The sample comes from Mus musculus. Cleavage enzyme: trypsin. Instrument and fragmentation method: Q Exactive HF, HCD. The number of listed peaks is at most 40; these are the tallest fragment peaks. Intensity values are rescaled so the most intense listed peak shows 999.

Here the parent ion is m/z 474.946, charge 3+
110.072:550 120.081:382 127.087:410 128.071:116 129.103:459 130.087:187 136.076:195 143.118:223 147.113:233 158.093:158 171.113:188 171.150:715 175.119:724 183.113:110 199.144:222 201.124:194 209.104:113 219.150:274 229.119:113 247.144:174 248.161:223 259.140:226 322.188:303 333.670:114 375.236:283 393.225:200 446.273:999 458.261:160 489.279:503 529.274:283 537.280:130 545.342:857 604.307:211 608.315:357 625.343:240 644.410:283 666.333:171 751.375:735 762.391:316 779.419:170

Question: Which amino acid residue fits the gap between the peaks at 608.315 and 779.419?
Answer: The spacing of 171.104 matches lysine (K) with carbamylation, whose residue mass is 171.101.

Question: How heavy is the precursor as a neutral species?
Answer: 1421.816 Da, where the mass equals 3 times (m/z − 1.00728).

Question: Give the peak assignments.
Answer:
175.119 y1 +R
375.236 y3 +VT
446.273 y4 +A
545.342 y5 +V
644.410 y6 +V
322.188 b3 +ALH
393.225 b4 +A
537.280 b6 +SG
608.315 b7 +A
779.419 b8 +K[Carbamyl]
489.279 b10^2 +VV
158.093 y1-NH3
259.140 y2-NH3
762.391 b8-NH3
143.118 int(VA-CO)
171.113 int(VA)
171.150 int(VV-CO)
183.113 int(VT-H2O)
199.144 int(VV)
201.124 int(VT)
209.104 int(HA)
110.072 immonium H

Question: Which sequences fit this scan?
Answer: ALHASGAK[Carbamyl]VVAVTR
Match probability: 90%